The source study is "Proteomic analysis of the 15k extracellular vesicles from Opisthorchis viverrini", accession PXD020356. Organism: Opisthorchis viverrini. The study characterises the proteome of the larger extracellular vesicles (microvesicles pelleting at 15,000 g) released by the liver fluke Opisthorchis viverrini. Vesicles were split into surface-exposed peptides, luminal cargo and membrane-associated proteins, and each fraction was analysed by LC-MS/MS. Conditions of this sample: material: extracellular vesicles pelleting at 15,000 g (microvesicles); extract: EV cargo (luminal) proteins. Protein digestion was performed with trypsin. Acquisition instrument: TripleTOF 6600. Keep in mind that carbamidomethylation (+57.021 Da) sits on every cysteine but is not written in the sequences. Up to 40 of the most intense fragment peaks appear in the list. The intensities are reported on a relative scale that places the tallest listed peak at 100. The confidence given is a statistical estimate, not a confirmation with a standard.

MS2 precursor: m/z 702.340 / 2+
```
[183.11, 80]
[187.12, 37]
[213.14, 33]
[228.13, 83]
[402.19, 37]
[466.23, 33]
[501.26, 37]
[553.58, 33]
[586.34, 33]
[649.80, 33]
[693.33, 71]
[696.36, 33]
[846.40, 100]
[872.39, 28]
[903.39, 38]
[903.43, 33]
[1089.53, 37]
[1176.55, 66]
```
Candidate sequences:
1. QVSSVGPPDFQDK (0.90)
Molecular formula: C61H94N16O22; Intensity explained: 55%; Measured neutral mass: 1402.665 Da; Order not fixed by the main ion series: Q1-V2, P7-K13
Identified fragments: 846.40 [y7+]; 228.13 [b2+]; 693.33 [precursor-H2O++]; 1176.55 [y11+]; 402.19 [b4+]; 501.26 [b5+]; 1089.53 [y10+]; 903.43 [y8+]